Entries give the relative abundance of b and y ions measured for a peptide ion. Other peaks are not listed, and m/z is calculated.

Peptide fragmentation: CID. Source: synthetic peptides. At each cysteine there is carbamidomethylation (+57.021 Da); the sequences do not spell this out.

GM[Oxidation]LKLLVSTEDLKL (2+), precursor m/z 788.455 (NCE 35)
- 771.480	100 b7
- 1316.713	93 b12
- 1203.629	84 b11
- 722.908	66 b13²⁺
- 1017.583	61 y9
- 805.430	59 y7
- 1130.667	55 y10
- 672.411	49 b6
- 904.499	49 y8
- 544.805	45 b10²⁺
- 759.944	32 y13²⁺
- 373.281	28 y3
- 686.427	23 y12²⁺
- 559.327	22 b5
- 1088.602	22 b10
- 629.884	20 y11²⁺
- 658.860	20 b12²⁺
- 260.197	18 y2
- 718.398	18 y6
- 858.512	18 b8
- 488.308	15 y4
- 602.318	14 b11²⁺
- 617.350	11 y5
- 959.559	11 b9
- 318.148	9 b3
- 1258.762	9 y11
- 480.283	8 b9²⁺
- 446.243	7 b4
- 452.753	5 y8²⁺
- 1371.846	5 y12
- 386.243	4 b7²⁺
- 565.837	4 y10²⁺
- 403.219	3 y7²⁺
- 509.295	3 y9²⁺

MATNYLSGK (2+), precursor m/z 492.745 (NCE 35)
- 782.404	100 y7
- 853.441	36 y8
- 203.085	22 b2
- 291.166	20 y3
- 681.357	18 y6
- 404.250	13 y4
- 567.314	11 y5
- 694.323	8 b6
- 391.706	7 y7²⁺
- 418.175	7 b4
- 204.134	5 y2
- 304.133	5 b3
- 581.239	4 b5
- 427.224	2 y8²⁺
- 781.355	2 b7

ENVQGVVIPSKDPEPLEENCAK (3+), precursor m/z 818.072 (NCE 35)
- 807.377	100 y14²⁺
- 913.454	100 y16²⁺
- 863.919	79 y15²⁺
- 991.499	69 y18²⁺
- 960.445	37 y8
- 1055.528	31 y19²⁺
- 480.726	28 y8²⁺
- 593.774	24 y10²⁺
- 746.886	19 b14²⁺
- 1105.062	16 y20²⁺
- 1186.541	12 y10
- 839.462	11 b8
- 962.988	11 y17²⁺
- 750.309	10 y6
- 1266.669	8 b12
- 627.310	7 b6
- 726.378	7 b7
- 1492.764	7 b14
- 621.266	5 y5
- 471.220	3 b4
- 715.335	3 y12²⁺
- 851.954	3 b16²⁺
- 916.475	3 b17²⁺
- 1301.568	3 y11
- 343.161	2 b3
- 492.223	2 y4
- 651.288	2 y11²⁺
- 682.364	2 b13²⁺
- 758.851	2 y13²⁺
- 795.412	2 b15²⁺
- 1089.488	2 y9
- 244.093	1 b2
- 633.838	1 b12²⁺
- 980.997	1 b18²⁺
- 1023.547	1 b10
- 1153.552	1 b21²⁺